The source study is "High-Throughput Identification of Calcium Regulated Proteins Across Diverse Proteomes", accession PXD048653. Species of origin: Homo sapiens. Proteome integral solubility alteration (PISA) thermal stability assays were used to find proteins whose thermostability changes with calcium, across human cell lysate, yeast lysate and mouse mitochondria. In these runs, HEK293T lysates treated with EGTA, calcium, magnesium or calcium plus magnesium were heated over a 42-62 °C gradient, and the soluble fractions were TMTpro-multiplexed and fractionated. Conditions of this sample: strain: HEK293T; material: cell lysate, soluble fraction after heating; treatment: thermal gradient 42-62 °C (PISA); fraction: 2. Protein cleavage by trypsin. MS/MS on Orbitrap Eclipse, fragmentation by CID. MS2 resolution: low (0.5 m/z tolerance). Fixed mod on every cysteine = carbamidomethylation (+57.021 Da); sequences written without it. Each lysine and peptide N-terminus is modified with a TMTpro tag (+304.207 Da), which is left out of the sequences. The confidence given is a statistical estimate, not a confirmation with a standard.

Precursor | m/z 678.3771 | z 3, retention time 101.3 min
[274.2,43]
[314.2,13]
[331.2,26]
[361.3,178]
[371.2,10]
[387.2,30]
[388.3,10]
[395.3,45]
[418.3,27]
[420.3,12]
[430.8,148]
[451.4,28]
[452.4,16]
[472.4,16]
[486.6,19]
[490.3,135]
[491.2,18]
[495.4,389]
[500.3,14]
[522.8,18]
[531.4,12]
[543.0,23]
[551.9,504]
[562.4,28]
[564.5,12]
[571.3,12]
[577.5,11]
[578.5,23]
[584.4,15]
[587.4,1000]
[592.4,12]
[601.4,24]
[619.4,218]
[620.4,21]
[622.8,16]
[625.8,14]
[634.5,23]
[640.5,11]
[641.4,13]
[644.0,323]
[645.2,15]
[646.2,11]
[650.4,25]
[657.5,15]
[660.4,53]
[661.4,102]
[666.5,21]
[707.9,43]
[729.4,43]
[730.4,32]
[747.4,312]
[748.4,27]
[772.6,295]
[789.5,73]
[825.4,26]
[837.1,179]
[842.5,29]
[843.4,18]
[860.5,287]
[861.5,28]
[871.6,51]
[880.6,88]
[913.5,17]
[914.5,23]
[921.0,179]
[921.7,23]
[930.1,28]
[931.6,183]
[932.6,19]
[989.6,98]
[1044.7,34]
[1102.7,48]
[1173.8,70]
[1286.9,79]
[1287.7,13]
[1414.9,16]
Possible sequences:
1) LSGVQAELALQEESVR (0.99)
Modifications: only the fixed ones
Formula: C81[13C]7H150N22[15N]2O30
Monoisotopic mass: 2032.1125 Da
Neutral mass: 2032.109 Da
Fragment ions:
m/z 274.2: y2 +VR
m/z 361.3: y3 +S
m/z 490.3: y4 +E
m/z 619.4: y5 +E
m/z 747.4: y6 +Q
m/z 931.6: y8 +AL
m/z 1044.7: y9 +L
m/z 418.3: b1 +L
m/z 562.4: b3 +SG
m/z 661.4: b4 +V
m/z 789.5: b5 +Q
m/z 989.6: b7 +AE
m/z 495.4: b7++
m/z 1102.7: b8 +L
m/z 551.9: b8++
m/z 1286.9: b10 +AL
m/z 644.0: b10++
m/z 1414.9: b11 +Q
m/z 707.9: b11++
m/z 837.1: b13++ +EE
m/z 880.6: b14++ +S
m/z 930.1: b15++ +V
m/z 601.4: y5-H2O
m/z 729.4: y6-H2O
m/z 543.0: b8-H2O++
m/z 871.6: b14-H2O++
m/z 921.0: b15-H2O++
m/z 430.8: y7++ or b6++
m/z 587.4: y10++ or b9++
m/z 772.6: b12++ or b5-NH3
m/z 860.5: y7 or b6
m/z 491.2: y4 M+1
m/z 620.4: y5 M+1
m/z 748.4: y6 M+1
m/z 932.6: y8 M+1
m/z 1287.7: b10 M+1